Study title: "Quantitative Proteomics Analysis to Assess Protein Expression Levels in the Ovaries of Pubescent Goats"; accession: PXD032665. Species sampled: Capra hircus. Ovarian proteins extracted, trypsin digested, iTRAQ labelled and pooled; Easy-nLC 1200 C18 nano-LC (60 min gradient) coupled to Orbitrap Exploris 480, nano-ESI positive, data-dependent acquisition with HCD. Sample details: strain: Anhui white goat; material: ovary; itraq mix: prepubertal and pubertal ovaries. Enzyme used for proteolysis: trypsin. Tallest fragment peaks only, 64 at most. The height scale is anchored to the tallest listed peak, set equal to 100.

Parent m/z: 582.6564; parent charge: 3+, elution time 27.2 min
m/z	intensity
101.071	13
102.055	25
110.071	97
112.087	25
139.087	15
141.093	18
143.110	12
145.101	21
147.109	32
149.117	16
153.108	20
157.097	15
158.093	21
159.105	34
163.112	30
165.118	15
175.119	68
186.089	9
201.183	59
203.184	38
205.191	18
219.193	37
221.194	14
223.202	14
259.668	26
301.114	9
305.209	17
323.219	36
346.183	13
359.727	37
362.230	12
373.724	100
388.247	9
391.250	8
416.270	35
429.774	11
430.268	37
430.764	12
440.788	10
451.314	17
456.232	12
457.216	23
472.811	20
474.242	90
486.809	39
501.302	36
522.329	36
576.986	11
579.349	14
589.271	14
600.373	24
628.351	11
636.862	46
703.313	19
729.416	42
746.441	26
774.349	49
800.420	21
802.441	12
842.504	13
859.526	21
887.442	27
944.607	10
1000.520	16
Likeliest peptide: (+304.21)-GRVEIIANDQGNR 70% / (+304.21)-GRVEILANDQGNR 30%
These differ only by I and L, which have the same mass.
Marked peaks (best match): y1 (175.119) | y3 (346.183) | y4 (474.242) | y5 (589.271) | y6 (703.313) | y7 (774.349) | y8 (887.442) | y9 (1000.520) | b1 (362.230) | b2 2+ (259.668) | b4 (746.441) | b4 2+ (373.724) | b5 (859.526) | b5 2+ (430.268) | b6 2+ (486.809) | b7 2+ (522.329) | b8 2+ (579.349) | b9 2+ (636.862) | b11 2+ (729.416) | y1-NH3 (158.093) | y4-H2O (456.232) | y4-NH3 (457.216) | b2-NH3 (501.302) | b3-NH3 (600.373) | b5-NH3 (842.504) | b9-NH3 2+ (628.351) | precursor-NH3 3+ (576.986) | internal-AN (186.089) | internal-AND (301.114) | imm. Q (101.071) | imm. E (102.055) | imm. R-NH3 (112.087)